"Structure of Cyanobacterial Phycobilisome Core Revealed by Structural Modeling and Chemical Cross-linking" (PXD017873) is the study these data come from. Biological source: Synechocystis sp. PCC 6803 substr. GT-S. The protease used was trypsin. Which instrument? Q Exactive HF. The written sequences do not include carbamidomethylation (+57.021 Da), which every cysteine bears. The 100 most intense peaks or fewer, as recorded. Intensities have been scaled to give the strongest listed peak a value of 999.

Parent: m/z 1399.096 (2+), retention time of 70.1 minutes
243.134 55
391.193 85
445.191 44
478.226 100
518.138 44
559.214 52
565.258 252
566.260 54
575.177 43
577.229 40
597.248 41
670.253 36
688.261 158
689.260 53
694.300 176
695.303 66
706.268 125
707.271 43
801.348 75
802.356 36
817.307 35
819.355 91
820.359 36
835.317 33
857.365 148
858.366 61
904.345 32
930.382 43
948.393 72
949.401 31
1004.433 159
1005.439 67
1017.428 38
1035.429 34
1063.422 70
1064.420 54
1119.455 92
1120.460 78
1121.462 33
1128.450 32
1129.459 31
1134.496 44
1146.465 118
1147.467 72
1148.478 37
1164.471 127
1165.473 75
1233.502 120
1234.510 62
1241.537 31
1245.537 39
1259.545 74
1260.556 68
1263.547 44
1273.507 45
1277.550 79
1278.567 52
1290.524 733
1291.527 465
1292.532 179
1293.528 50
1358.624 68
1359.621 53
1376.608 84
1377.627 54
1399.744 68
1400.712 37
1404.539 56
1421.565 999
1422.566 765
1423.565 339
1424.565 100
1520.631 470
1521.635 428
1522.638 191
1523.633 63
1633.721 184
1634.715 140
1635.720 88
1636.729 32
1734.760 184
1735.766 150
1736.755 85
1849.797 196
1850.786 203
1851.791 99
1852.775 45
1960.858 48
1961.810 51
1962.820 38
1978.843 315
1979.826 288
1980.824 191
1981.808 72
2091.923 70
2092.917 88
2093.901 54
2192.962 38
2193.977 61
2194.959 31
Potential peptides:
  IESDCTIEDTLVMGNDFYESSSER	very high
PTMs: only the fixed ones
Share of listed intensity explained: 86%
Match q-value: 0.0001
Protein: Glucose-1-phosphate adenylyltransferase (glgC, P52415)
Position in protein: 343-366
Species: Synechocystis sp.
Assigned peaks: 243.134 (b2), 391.193 (y3), 445.191 (b4), 478.226 (y4), 565.258 (y5), 566.260 (y5 13C), 688.261 (b6-H2O), 689.260 (b6-H2O 13C), 694.300 (y6), 695.303 (y6 13C), 706.268 (b6), 707.271 (b6 13C), 801.348 (b7-H2O), 802.356 (b7-H2O 13C), 819.355 (b7), 820.359 (b7 13C), 857.365 (y7), 858.366 (y7 13C), 930.382 (b8-H2O), 948.393 (b8), 949.401 (b8 13C), 1004.433 (y8), 1005.439 (y8 13C), 1035.429 (a9), 1063.422 (b9), 1064.420 (b9 13C), 1119.455 (y9), 1120.460 (y9 13C), 1121.462 (y9 13C2), 1146.465 (b10-H2O), 1147.467 (b10-H2O 13C), 1148.478 (b10-H2O 13C2), 1164.471 (b10), 1165.473 (b10 13C), 1233.502 (y10), 1234.510 (y10 13C), 1259.545 (b11-H2O), 1260.556 (b11-H2O 13C), 1273.507 (y11-NH3), 1277.550 (b11), 1290.524 (y11), 1291.527 (y11 13C), 1292.532 (y11 13C2), 1293.528 (y11 13C3), 1358.624 (b12-H2O), 1359.621 (b12-H2O 13C), 1404.539 (y12-NH3), 1421.565 (y12), 1422.566 (y12 13C), 1423.565 (y12 13C2), 1424.565 (y12 13C3), 1520.631 (y13), 1521.635 (y13 13C), 1522.638 (y13 13C2), 1523.633 (y13 13C3), 1633.721 (y14), 1634.715 (y14 13C), 1635.720 (y14 13C2), 1636.729 (y14 13C3), 1734.760 (y15), 1735.766 (y15 13C), 1736.755 (y15 13C2), 1849.797 (y16), 1850.786 (y16 13C), 1851.791 (y16 13C2), 1961.810 (y17-NH3), 1962.820 (y17-NH3 13C), 1978.843 (y17), 2091.923 (y18), 2092.917 (y18 13C), 2192.962 (y19), 2193.977 (y19 13C)